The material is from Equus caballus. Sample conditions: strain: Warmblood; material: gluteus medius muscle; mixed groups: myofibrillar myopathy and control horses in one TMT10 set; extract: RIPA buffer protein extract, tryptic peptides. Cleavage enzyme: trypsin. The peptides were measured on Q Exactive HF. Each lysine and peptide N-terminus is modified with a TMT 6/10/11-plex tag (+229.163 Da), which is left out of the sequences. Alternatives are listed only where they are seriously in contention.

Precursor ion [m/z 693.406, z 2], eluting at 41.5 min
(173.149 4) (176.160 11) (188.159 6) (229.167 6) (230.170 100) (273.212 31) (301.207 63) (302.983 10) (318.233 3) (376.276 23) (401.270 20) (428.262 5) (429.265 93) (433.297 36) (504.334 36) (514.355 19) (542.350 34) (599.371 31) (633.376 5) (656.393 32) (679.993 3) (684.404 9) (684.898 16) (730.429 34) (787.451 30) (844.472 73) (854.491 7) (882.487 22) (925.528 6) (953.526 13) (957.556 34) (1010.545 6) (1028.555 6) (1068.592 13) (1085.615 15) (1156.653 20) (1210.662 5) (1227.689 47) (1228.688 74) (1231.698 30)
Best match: AQLGGPEAGK
Estimated confidence: almost certain
Formula: C55[13C]8H106N14[15N]2O18
Monoisotopic mass: 1384.8080 Da
Intensity explained: 78%
Cleavages seen: 9 of 9
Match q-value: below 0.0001
From protein: Heat shock protein beta-1 (HSPB1, A0A3Q2GTN6)
Position in protein: 173-182
Organism: Equus caballus
Peaks accounted for: 376.276 -> y1; 433.297 -> y2; 504.334 -> y3; 633.376 -> y4; 730.429 -> y5; 787.451 -> y6; 844.472 -> y7; 957.556 -> y8; 1085.615 -> y9; 301.207 -> b1; 429.265 -> b2; 542.350 -> b3; 599.371 -> b4; 656.393 -> b5; 882.487 -> b7; 953.526 -> b8; 1010.545 -> b9; 1068.592 -> y9-NH3; 273.212 -> a1; 401.270 -> a2; 514.355 -> a3; 854.491 -> a7; 925.528 -> a8; 684.404 -> precursor-H2O++; 684.898 -> precursor-NH3++; 230.170 -> cleaved tag